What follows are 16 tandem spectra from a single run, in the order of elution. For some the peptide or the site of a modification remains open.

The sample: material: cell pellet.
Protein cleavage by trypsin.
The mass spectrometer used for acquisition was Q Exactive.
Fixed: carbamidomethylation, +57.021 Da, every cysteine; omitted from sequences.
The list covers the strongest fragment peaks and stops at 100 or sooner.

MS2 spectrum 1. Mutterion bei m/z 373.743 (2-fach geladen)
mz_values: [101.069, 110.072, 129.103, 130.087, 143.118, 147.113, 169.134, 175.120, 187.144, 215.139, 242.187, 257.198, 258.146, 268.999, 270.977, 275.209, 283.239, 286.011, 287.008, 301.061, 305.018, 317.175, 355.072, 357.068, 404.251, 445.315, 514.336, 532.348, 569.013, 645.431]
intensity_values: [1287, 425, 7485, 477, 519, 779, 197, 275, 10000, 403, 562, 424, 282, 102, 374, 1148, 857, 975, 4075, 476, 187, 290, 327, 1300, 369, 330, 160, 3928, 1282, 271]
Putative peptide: TISGLKK (confidence 0.95)
Intensity explained: 66%
What each peak is:
- y1-H2O, 129.103
- y1-NH3, 130.087
- y1, 147.113
- a2, 187.144
- b2, 215.139
- int. LK, 242.187
- y2-H2O, 257.198
- int. ISG, 258.146
- y2, 275.209
- y4, 445.315
- y5-H2O, 514.336
- y5, 532.348
- y6, 645.431

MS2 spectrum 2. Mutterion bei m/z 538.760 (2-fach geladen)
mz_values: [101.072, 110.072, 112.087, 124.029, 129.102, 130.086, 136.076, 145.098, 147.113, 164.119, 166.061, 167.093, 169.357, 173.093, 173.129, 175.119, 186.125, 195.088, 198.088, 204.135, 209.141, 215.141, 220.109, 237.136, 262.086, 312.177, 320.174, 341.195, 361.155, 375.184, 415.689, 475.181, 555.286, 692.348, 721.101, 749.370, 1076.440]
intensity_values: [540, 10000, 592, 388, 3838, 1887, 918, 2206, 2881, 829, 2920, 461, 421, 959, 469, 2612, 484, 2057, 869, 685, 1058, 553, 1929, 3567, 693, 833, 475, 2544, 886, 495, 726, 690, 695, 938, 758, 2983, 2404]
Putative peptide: unidentified

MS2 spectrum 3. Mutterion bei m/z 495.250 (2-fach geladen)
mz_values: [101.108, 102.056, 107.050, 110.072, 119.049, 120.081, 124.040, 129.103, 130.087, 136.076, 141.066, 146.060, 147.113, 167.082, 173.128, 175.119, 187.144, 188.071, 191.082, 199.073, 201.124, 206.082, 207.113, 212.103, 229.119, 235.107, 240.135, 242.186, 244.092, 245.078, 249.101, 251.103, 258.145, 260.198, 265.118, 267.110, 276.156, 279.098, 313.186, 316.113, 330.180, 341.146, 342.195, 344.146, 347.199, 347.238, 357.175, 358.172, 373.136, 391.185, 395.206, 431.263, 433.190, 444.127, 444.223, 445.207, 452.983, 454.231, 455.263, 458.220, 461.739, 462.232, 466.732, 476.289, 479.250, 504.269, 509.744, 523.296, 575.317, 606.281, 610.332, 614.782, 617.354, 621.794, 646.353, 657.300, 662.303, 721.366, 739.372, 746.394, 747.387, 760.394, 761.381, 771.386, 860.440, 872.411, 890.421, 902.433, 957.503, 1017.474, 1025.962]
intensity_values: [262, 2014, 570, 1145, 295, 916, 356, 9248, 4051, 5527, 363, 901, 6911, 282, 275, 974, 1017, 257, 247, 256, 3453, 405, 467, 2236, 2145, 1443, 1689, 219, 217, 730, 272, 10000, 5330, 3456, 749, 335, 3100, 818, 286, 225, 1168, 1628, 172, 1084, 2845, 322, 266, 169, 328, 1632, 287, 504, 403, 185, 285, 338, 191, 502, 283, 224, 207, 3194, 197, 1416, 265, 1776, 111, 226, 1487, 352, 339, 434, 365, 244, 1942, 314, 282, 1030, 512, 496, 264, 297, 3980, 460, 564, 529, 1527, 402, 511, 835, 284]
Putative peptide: unassigned
Seems to contain ions of: DYESKKEHPNELLDEK (4+, m/z 494.24): y1 147.113, y2 276.156, b2 279.098, y3 391.185, y4 504.269, y5 617.354, y6 746.394, y7 860.440

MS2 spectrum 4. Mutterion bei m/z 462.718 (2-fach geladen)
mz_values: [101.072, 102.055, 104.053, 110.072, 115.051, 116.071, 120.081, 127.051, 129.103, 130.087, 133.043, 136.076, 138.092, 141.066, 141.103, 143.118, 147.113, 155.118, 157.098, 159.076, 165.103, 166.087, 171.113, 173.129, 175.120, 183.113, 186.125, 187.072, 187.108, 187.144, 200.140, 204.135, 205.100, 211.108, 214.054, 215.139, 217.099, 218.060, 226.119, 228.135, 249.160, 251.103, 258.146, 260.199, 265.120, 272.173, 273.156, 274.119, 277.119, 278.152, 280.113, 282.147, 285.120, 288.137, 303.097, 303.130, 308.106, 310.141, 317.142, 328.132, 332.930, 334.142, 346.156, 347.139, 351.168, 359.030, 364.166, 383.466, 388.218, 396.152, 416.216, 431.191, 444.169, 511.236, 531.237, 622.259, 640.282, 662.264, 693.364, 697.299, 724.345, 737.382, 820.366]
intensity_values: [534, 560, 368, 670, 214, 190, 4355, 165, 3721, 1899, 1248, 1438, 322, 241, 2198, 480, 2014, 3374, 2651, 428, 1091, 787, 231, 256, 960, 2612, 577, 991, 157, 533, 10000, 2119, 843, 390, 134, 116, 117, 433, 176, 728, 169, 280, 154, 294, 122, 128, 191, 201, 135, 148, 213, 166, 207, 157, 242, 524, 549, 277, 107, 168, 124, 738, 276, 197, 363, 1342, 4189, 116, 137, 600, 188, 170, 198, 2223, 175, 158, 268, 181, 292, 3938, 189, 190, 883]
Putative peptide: DAFLNCGK (confidence 0.35)
What each peak is:
- imm(F), 120.081
- y1-H2O, 129.103
- y1-NH3, 130.087
- imm(C(cam)), 133.043
- y1, 147.113
- a2, 159.076
- y2-H2O, 186.125
- b2, 187.072
- y2-NH3, 187.108
- y2, 204.135
- b3, 334.142
- y3-H2O, 346.156
- y3-NH3, 347.139
- y3, 364.166

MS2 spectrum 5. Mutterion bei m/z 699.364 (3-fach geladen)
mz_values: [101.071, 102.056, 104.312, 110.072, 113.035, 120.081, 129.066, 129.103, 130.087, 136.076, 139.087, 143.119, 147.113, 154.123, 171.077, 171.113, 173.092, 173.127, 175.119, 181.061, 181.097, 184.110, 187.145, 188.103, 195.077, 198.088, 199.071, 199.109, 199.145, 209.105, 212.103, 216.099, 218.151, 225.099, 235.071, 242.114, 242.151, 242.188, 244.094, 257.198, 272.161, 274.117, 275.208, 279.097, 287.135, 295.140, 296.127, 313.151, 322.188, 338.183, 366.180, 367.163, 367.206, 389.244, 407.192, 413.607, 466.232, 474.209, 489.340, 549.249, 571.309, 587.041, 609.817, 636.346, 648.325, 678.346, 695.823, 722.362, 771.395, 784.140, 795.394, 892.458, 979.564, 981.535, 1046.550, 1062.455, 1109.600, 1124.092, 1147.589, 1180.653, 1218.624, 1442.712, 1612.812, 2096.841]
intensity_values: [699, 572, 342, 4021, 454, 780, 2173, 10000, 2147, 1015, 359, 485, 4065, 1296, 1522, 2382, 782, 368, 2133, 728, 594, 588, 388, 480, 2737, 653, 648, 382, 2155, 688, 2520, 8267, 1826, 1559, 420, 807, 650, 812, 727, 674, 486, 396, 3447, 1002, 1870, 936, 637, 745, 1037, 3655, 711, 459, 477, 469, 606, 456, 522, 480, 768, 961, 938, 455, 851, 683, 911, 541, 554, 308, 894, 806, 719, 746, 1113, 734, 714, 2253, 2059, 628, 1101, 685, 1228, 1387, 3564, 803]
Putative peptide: no confident match

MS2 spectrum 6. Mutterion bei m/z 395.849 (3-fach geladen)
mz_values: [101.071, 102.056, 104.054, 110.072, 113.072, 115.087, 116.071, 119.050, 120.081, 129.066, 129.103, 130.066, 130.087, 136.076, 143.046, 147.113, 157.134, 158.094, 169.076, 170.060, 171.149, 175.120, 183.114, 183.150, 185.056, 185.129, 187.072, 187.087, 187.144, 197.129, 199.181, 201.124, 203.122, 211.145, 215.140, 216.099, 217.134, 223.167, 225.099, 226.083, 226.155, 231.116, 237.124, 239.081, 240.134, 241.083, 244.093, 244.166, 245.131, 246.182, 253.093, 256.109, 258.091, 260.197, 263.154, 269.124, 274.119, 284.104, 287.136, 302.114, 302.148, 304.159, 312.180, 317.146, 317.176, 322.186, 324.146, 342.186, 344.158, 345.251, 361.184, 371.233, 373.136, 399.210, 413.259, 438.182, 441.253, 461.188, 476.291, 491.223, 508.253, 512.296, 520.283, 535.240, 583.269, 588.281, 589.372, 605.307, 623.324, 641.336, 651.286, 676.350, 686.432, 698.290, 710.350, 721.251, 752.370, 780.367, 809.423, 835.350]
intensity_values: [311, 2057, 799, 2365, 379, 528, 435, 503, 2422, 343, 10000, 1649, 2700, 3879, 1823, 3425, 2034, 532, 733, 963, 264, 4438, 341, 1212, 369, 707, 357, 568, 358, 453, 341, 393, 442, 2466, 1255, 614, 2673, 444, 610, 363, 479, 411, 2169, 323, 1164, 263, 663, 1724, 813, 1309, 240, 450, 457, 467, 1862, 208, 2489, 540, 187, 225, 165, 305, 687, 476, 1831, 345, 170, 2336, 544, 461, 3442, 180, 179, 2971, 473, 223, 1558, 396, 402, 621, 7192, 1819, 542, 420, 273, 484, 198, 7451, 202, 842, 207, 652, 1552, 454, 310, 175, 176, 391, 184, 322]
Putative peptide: DWNEEISHR (confidence 0.90)
Intensity explained: 17%
What each peak is:
- imm(E), 102.056
- imm(H), 110.072
- y1-NH3, 158.094
- y1, 175.120
- a2, 274.119
- b2-H2O, 284.104
- b2, 302.114
- y2, 312.180
- y3, 399.210
- y4, 512.296
- y5-H2O, 623.324
- y5, 641.336
- y6-H2O, 752.370

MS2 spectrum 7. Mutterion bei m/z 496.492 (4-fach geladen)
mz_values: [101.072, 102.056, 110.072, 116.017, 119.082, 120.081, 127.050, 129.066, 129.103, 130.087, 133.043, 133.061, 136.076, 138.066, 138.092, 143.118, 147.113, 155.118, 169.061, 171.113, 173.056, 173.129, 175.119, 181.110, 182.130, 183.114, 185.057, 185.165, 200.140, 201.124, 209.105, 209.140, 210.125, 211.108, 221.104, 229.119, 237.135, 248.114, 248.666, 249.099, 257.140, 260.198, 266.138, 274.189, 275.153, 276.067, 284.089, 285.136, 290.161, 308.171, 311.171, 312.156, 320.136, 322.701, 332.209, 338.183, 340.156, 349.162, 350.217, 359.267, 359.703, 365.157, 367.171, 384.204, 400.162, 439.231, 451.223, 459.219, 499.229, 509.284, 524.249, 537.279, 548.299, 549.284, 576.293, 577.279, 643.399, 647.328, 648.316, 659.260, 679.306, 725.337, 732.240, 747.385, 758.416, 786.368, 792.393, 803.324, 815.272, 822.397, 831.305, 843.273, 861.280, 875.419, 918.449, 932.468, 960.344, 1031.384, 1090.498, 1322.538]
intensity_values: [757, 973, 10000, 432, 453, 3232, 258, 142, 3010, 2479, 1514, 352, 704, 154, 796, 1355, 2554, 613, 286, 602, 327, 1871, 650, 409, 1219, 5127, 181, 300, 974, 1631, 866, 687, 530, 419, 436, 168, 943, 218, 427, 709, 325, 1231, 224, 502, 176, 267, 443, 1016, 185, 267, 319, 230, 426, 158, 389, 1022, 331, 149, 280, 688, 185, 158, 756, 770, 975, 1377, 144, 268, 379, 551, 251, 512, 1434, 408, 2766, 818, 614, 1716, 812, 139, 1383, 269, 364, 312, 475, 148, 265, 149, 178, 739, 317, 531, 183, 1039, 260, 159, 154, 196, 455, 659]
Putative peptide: unassigned

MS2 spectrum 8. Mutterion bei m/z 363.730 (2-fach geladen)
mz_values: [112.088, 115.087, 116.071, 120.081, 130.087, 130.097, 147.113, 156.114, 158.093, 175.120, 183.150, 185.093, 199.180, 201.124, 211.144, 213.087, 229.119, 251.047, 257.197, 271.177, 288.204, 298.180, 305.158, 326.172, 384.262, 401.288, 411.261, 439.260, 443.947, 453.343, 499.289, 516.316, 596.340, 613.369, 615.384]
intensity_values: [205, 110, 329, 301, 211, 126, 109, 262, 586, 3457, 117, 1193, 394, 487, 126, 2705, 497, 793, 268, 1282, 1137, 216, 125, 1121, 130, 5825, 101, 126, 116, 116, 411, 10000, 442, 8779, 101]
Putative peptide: none found

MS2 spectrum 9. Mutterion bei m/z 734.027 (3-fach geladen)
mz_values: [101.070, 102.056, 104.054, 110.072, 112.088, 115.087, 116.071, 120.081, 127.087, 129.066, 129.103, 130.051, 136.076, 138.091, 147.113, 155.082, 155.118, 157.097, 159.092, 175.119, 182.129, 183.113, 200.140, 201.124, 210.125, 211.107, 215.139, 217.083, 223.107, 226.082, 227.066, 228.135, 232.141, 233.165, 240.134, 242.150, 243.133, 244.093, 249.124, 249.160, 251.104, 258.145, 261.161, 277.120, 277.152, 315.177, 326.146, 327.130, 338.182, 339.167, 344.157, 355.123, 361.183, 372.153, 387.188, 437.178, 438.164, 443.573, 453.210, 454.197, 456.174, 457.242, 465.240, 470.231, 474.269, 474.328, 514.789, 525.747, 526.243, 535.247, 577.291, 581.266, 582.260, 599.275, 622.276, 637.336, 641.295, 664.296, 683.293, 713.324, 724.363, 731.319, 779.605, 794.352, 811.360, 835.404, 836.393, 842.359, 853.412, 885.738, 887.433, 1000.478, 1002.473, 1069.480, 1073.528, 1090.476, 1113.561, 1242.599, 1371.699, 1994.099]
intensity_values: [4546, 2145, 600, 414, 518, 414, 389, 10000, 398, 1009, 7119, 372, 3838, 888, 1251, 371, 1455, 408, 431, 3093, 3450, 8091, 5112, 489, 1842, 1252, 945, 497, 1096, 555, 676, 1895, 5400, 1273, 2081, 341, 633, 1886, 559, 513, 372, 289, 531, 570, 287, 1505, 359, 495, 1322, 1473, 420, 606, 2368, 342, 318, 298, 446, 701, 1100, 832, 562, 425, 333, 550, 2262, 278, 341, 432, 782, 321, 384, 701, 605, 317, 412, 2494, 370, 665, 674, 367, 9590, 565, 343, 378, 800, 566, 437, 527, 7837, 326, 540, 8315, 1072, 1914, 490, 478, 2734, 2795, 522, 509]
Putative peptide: no reliable match
Seems to contain ions of: QVQDQTEKELFESYIEGR (3+, m/z 733.69): y1 175.119, b2 228.135, y2 232.141, y3 361.183, y4 474.269, b5 599.275, y6 724.363, y8 1000.478, y9 1113.561, y10 1242.599

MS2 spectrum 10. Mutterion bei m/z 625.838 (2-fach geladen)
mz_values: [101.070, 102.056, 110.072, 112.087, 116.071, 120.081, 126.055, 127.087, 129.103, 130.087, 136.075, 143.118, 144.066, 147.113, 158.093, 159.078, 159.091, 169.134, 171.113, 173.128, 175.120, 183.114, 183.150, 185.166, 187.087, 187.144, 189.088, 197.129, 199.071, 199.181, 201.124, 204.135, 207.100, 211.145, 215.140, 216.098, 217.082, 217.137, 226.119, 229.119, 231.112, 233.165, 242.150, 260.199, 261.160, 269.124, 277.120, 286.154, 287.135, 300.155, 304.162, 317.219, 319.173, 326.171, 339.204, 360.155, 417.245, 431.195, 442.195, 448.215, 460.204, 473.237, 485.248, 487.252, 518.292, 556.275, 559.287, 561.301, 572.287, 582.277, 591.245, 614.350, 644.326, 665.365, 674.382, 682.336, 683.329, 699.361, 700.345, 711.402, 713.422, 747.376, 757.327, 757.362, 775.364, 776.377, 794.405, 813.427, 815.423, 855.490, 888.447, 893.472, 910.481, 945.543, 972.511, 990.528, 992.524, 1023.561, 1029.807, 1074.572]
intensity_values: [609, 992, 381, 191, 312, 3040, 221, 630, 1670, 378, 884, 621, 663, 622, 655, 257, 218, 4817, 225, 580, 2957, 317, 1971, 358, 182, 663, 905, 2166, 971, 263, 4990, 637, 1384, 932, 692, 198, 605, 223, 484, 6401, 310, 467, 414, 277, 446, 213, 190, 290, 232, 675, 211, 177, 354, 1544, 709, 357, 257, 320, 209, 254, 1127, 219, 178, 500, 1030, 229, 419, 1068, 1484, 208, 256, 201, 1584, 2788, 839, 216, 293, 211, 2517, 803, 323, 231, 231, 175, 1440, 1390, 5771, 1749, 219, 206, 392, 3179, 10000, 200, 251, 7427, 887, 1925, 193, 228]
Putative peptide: IFLTEETEIR (confidence 0.40)
What each peak is:
- imm(E), 102.056
- imm(R-NH3), 112.087
- imm(F), 120.081
- y1-NH3, 158.093
- y1, 175.120
- a2, 233.165
- b2, 261.160
- y3, 417.245
- y4, 518.292
- y6, 776.377
Apparently also in the isolation window: TDKDIAMIPVEFTIER (3+, m/z 626.66): b2 217.082, y2 304.162, b4 460.204, b6 644.326, y5 665.365, b7 775.364, y6 794.405, b8 888.447, y7 893.472, y8 990.528

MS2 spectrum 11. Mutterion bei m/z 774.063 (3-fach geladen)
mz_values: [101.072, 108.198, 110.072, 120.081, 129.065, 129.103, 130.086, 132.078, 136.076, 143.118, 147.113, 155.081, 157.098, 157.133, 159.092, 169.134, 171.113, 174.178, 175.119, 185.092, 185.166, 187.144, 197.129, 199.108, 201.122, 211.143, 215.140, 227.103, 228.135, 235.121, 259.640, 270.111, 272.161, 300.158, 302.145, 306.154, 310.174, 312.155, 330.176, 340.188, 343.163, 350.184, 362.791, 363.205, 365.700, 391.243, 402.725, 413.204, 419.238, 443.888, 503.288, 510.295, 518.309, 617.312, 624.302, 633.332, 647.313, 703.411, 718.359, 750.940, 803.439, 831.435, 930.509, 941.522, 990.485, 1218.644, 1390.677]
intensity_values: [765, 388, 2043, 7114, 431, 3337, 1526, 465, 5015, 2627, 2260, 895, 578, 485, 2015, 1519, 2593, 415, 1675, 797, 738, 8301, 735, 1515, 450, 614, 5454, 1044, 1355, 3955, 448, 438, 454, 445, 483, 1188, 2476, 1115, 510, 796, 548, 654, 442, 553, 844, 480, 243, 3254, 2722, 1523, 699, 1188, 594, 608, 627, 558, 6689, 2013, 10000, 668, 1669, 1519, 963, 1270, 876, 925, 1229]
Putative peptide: unidentified

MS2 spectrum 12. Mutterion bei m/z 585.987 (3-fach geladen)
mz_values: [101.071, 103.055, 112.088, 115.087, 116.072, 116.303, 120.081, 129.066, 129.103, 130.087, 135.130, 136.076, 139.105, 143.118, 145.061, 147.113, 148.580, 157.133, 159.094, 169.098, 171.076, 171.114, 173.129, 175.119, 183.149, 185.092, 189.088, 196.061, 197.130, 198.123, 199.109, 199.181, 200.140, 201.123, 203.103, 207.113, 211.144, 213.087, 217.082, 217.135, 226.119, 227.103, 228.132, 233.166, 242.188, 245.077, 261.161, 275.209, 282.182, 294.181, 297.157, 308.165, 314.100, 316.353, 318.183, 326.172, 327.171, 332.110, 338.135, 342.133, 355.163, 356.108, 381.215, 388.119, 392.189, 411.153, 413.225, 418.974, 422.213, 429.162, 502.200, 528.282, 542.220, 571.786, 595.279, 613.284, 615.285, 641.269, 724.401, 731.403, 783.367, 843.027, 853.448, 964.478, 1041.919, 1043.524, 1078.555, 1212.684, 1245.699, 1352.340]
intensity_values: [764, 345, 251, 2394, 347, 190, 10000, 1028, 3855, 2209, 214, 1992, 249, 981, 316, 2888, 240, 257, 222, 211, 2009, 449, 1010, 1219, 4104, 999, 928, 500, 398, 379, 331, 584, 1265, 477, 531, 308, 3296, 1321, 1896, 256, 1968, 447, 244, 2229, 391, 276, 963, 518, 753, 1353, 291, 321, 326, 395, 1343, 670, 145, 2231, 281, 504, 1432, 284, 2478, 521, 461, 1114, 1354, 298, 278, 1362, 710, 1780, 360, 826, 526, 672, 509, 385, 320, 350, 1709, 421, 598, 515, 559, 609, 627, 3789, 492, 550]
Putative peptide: not identified
Seems to contain ions of: TDDPLAPQEM(ox)LFSFK (3+, m/z 585.62): y1 147.113, b2 217.082, y2 294.181, b3 332.110, y3 381.215, b4 429.162, y4 528.282, b6 613.284

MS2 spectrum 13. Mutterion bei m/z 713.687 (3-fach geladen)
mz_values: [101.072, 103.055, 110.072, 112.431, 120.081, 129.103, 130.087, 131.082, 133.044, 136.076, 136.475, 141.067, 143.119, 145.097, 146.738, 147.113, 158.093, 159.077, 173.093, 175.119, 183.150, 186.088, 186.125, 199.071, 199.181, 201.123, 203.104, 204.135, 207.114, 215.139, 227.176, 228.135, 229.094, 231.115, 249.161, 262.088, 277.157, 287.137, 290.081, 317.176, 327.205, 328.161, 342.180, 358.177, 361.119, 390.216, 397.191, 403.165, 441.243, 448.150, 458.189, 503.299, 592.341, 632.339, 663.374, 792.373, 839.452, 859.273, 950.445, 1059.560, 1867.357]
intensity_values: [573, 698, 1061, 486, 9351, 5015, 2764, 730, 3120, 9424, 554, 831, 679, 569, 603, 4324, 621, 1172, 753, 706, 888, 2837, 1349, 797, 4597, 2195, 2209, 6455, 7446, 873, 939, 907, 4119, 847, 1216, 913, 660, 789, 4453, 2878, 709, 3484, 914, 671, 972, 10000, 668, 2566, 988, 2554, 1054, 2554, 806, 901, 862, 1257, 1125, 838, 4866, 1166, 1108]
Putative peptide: ILNNVFTANAMSACEIWGK (confidence 0.90)
Intensity explained: 53%
What each peak is:
- imm(F), 120.081
- y1-H2O, 129.103
- y1-NH3, 130.087
- imm(C(cam)), 133.044
- y1, 147.113
- y2-H2O, 186.125
- a2, 199.181
- y2, 204.135
- b2, 227.176
- int. TAN, 287.137
- int. NNV, 328.161
- int. LNN, 342.180
- int. TANA, 358.177
- int. ACE, 361.119
- y3, 390.216
- int. CEI, 403.165
- int. SACE, 448.150
- y4, 503.299
- y5, 632.339
- y6, 792.373
- y8, 950.445

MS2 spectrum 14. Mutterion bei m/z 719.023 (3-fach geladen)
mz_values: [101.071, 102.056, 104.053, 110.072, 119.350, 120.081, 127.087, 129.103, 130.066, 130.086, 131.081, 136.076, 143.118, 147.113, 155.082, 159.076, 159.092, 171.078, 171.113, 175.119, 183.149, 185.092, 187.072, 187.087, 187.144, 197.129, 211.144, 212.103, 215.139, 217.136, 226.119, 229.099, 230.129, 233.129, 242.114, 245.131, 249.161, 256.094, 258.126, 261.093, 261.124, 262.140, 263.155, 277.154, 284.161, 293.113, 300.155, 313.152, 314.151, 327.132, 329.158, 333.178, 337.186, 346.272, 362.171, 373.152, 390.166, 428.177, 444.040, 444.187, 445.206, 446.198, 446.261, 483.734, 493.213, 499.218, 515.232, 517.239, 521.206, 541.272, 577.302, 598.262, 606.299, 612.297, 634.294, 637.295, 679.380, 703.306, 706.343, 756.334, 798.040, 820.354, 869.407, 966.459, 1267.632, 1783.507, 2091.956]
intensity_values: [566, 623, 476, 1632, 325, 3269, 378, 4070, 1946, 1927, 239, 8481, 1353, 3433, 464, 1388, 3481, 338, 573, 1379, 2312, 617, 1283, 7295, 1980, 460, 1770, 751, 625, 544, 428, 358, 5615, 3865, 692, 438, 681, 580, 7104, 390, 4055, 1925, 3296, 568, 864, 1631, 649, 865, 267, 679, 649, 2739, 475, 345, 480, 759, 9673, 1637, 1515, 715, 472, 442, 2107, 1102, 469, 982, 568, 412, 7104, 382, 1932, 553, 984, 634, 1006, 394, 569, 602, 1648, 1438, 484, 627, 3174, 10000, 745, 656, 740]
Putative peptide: no peptide assigned
Seems to contain ions of: AWADASATISTLPYEMIADK (3+, m/z 718.69): y1 147.113, b2 258.126, y2 262.140, y3 333.178, b4 444.187, y4 446.261, y5 577.302, y6 706.343, y7 869.407, y8 966.459, y11 1267.632

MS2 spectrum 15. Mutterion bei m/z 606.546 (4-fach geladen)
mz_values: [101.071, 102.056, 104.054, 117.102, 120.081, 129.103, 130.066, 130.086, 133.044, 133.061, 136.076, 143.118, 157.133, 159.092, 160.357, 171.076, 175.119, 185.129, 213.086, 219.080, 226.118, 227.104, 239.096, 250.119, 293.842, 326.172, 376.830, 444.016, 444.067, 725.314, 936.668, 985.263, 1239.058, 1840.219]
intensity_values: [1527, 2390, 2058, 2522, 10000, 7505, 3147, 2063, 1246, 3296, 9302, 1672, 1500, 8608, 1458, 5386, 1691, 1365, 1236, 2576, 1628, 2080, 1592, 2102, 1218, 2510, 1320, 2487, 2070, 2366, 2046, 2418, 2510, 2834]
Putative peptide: unknown

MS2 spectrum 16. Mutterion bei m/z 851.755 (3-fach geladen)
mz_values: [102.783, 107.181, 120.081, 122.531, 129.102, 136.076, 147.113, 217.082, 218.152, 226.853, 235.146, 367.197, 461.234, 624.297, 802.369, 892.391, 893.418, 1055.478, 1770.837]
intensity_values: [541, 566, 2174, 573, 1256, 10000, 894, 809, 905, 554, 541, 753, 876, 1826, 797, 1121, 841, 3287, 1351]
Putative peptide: YVDKDEAAYILSEFTALYNEAK (confidence 0.90)
Intensity explained: 80%
What each peak is:
- imm(F), 120.081
- y1-H2O, 129.102
- imm(Y), 136.076
- y1, 147.113
- int. SE, 217.082
- y2, 218.152
- a2, 235.146
- y4, 461.234
- y5, 624.297
- b8, 892.391
- b9, 1055.478